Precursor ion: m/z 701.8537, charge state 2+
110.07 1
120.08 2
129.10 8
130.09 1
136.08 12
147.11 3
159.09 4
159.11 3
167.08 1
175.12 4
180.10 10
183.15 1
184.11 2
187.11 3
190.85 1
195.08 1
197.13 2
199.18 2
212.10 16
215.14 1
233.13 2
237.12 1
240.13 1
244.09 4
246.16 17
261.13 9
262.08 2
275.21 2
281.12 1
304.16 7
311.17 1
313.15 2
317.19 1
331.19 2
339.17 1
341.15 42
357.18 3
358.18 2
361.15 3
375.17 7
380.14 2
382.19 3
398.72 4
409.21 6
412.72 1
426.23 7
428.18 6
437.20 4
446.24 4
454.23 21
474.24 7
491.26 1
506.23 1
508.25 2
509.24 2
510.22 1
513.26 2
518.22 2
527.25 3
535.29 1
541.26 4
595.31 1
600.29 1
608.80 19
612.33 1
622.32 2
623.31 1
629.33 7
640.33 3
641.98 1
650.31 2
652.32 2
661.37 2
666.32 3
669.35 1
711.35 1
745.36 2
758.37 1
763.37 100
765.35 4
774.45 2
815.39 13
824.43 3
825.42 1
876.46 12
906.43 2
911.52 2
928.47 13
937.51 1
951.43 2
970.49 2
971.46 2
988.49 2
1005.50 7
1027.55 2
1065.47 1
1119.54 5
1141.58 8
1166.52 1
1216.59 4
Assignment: VSPNEIPSAFDAR
Confidence: firm, 99%
Mods: none
Molecular formula: C61H95N17O21
Calculated mass: 1401.6888 Da
Matched intensity: 54%
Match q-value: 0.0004
Taxon: Psylliodes chrysocephalus
Order not shown by the fragments: S8-A9, F10-D11
Annotated peaks: 175.12 y1, 246.16 y2, 508.25 y4, 666.32 y6, 763.37 y7, 382.19 y7++, 876.46 y8, 1005.50 y9, 1119.54 y10, 1216.59 y11, 608.80 y11++, 652.32 y12++, 187.11 b2, 527.25 b5, 640.33 b6, 745.36 y7-H2O, 600.29 y11-NH3++, 509.24 b5-H2O, 510.22 b5-NH3, 622.32 b6-H2O, 623.31 b6-NH3, 159.11 a2, 612.33 a6, 339.17 NEI-H2O internal, 341.15 PNE internal, 357.18 NEI internal, 428.18 SPNE internal, 454.23 PNEI internal, 518.22 PSAFD internal, 120.08 imm F

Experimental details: Material from Psylliodes chrysocephalus was analysed. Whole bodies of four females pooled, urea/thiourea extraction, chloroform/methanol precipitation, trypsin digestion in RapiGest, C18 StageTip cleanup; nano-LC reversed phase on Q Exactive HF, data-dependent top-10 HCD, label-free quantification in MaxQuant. The sample: material: whole body, adult females (pool of 4). Digestion protease: trypsin. Peptide fragmentation: HCD.